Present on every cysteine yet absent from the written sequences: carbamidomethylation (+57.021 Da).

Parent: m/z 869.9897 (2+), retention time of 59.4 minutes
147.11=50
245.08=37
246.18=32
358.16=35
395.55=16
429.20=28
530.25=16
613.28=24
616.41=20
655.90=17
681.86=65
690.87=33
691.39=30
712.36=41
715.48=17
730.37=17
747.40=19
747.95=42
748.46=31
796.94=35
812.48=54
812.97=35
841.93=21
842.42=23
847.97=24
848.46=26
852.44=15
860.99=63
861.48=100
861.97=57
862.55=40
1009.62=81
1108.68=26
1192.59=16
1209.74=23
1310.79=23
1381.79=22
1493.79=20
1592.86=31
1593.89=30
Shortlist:
1. DEIATTVFFVTRLVK - 99%
Mods: none
Theoretical neutral mass: 1737.9665 Da
Share of listed intensity explained: 74%
Bonds covered: 13 of 14
Neutral mass: 1737.965 Da
Order taken from the database: T11-R12
Peak assignments: 147.11 [y(1)]; 246.18 [y(2)]; 616.41 [y(5)]; 715.48 [y(6)]; 862.55 [y(7)]; 1009.62 [y(8)]; 1108.68 [y(9)]; 1209.74 [y(10)]; 1310.79 [y(11)]; 655.90 [y(11)(2+)]; 747.95 [y(13)(2+)]; 812.48 [y(14)(2+)]; 245.08 [b(2)]; 358.16 [b(3)]; 429.20 [b(4)]; 530.25 [b(5)]; 730.37 [b(7)]; 690.87 [b(12)(2+)]; 1493.79 [b(13)]; 747.40 [b(13)(2+)]; 1592.86 [b(14)]; 796.94 [b(14)(2+)]; 613.28 [b(6)-H2O]; 712.36 [b(7)-H2O]; 681.86 [b(12)-H2O(2+)]; 860.99 [p-H2O(2+)]; 861.48 [p-NH3(2+)]

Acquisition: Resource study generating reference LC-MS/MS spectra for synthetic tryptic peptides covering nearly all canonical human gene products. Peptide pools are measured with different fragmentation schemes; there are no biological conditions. The sample: run type: standard. Frag. method: HCD. The sample consists of synthetic peptides.